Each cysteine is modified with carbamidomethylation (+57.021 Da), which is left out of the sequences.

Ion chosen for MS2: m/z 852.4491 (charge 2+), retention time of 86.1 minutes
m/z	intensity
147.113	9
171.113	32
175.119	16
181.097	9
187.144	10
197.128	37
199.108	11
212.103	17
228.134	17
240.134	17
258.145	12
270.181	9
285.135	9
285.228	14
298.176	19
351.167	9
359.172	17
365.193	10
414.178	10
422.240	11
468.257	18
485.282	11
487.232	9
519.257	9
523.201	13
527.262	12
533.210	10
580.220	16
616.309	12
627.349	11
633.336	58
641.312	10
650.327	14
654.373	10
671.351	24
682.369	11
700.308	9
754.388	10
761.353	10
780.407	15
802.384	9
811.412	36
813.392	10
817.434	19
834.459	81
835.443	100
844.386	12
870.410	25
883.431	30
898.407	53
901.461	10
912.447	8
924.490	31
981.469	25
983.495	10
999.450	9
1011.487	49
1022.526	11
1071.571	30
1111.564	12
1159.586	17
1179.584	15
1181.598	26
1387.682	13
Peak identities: {"y1+ +K": 147.113, "y3+ +FQ": 422.240, "y5+ +PN": 633.336, "y6+ +F": 780.407, "y8+ +EL": 1022.526, "y9+ +H": 1159.586, "b2+ +AV": 171.113, "b3+ +V": 270.181, "b6+ +QFH": 682.369, "b7+ +E": 811.412, "b8+ +L": 924.490, "b9+ +F": 1071.571, "y2-NH3+": 258.145, "y4-NH3+": 519.257, "y5-NH3+": 616.309, "a6+": 654.373, "internal-FPN": 359.172, "internal-FHE": 414.178, "internal-PNFQ": 487.232, "internal-FHEL": 527.262}
Best hit: AVVQFHELFPNFQK 0.99
Mods: none | Chemical formula: C82H118N20O20 | Error: +0.3 ppm | Bonds covered: 9 of 13 | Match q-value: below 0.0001 | Observed mass: 1702.884 Da

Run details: The sample: organism: Cuerna striata; material: spermatostyles (pooled from several males); extract: SDS-PAGE gel slice, in-gel tryptic digest; fraction: gel slice 2. Proteolysis was carried out with trypsin. MS/MS acquired on Orbitrap Fusion Lumos.